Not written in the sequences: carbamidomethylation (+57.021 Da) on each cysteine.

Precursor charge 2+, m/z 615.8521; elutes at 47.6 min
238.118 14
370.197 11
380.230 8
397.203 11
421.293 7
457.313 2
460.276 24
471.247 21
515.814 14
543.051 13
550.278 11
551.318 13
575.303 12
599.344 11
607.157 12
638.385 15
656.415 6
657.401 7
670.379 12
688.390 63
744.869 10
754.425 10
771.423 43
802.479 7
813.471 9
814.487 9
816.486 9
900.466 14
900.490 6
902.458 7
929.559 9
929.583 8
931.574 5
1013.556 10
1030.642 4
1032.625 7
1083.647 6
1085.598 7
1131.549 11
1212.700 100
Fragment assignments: {"460.28": "y4", "575.30": "y5", "688.39": "y6", "816.49": "y7", "929.56": "y8", "515.81": "y9^2", "551.32": "y10^2", "771.42": "b7", "900.47": "b8", "1013.56": "b9", "670.38": "y6-H2O", "1083.65": "y10-H2O", "397.20": "b4-H2O", "638.39": "b6-H2O", "471.25": "internal LDEL"}
Best hit: EATLKLDELAK, probability 0.99
PTMs: none
Precursor error: +2.4 ppm
Matched intensity: 48%
Backbone bonds with an ion: 9 of 10
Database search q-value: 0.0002
Species: Flavobacterium johnsoniae
Order not shown by the fragments: A10-K11

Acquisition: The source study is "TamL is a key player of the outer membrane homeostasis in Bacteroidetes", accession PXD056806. Species: Flavobacterium johnsoniae. Sample details: medium: CYE medium. Proteins were proteolysed with trypsin. Acquired on timsTOF Pro.